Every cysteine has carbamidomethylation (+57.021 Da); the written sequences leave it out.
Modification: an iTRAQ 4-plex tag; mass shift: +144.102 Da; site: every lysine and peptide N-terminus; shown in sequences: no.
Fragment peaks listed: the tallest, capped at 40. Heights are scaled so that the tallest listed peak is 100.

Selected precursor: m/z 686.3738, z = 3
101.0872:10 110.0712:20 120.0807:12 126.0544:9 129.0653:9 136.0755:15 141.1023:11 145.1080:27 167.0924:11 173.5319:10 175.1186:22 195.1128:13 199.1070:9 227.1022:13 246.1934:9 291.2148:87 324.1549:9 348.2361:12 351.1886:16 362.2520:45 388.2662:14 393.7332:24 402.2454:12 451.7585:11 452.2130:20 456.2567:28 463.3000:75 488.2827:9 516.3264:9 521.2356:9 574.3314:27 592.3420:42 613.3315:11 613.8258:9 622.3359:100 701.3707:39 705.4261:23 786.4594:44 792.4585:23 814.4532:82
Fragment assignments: y1 +K at 291.21; y2 +A at 362.25; y3 +T at 463.30; y4 +E at 592.34; y5 +L at 705.43; y6 +S at 792.46; y10^2 at 622.34; b5 at 701.37; b5^2 at 351.19; b6 +I at 814.45; b7^2 +P at 456.26; y4-H2O at 574.33; y7-H2O^2 at 451.76; y10-H2O^2 at 613.33; y10-NH3^2 at 613.83; a6 at 786.46; internal-PP at 195.11; internal-PE-CO at 199.11; internal-PE at 227.10; internal-PPE at 324.15; internal-PPEQ at 452.21; whole tag at 145.11
Possible sequences: {"DREVGIPPEQSLETAK": "99%"}
PTMs: only the fixed ones
Molecular formula: C83[13C]6H149N23[15N]2O30
Calculated monoisotopic mass: 2056.1044 Da
Precursor mass error: -2.4 ppm
Explained intensity: 77%
Source protein: Actin-related protein 3 (ACTR3, P61158)
Residues: 210-225
Species: Homo sapiens
Order not fixed by the main ion series: D1-G5, P8-Q10

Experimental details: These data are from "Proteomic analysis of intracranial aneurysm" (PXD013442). The sample analysed here came from Homo sapiens. Pooled tissue disrupted in liquid nitrogen, lysed in 0.5% SDS/100 mM TEAB, BCA assay; serum pooled and depleted with MARS-14 column; iTRAQ labelling; LC-MS/MS on LTQ Orbitrap. Sample conditions: material: brain vessel tissue; groups in itraq mix: control and three intracranial aneurysm subgroups (pooled). Protein digestion was performed with trypsin. The measurements used LTQ Orbitrap as the mass spectrometer and HCD for fragmentation.